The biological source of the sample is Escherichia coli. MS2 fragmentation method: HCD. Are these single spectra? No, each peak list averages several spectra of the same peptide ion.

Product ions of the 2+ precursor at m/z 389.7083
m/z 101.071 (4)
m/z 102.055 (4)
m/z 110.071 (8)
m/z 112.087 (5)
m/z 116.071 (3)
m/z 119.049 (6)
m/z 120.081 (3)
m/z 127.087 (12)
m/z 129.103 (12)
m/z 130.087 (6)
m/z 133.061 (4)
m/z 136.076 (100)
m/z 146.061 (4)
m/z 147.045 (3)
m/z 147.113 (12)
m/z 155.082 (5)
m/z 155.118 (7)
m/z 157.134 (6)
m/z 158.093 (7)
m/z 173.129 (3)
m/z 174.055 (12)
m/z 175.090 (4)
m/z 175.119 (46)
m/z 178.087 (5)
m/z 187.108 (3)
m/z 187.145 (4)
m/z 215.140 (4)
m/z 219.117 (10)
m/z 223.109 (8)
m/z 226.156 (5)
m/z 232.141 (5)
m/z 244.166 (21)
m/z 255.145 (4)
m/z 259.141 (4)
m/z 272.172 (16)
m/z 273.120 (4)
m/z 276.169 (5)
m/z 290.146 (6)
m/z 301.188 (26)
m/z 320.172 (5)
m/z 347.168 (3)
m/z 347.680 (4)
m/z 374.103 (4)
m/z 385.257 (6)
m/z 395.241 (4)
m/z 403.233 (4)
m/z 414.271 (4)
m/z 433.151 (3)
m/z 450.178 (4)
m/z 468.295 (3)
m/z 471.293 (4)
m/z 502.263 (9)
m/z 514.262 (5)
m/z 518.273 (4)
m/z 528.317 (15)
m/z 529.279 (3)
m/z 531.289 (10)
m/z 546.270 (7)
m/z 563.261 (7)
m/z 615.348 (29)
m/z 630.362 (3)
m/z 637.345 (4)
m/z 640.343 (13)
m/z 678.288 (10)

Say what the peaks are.
129.103 = y1-18; 130.087 = y1-17; 136.076 = immonium Y; 147.113 = y1; 223.109 = a2; 226.156 = y2-18; 244.166 = y2; 301.188 = y3; 414.271 = y4; 471.293 = y5; 528.317 = y6; 615.348 = y7

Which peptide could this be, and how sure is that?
{"YSGGLGPK": "firm, 99%"}

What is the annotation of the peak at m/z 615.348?
The ion y7 accounts for m/z 615.348: the last 7 residues (SGGLGPK), charge 1+.

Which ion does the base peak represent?
Assignment for m/z 136.076: immonium Y, i.e. the immonium ion of tyrosine.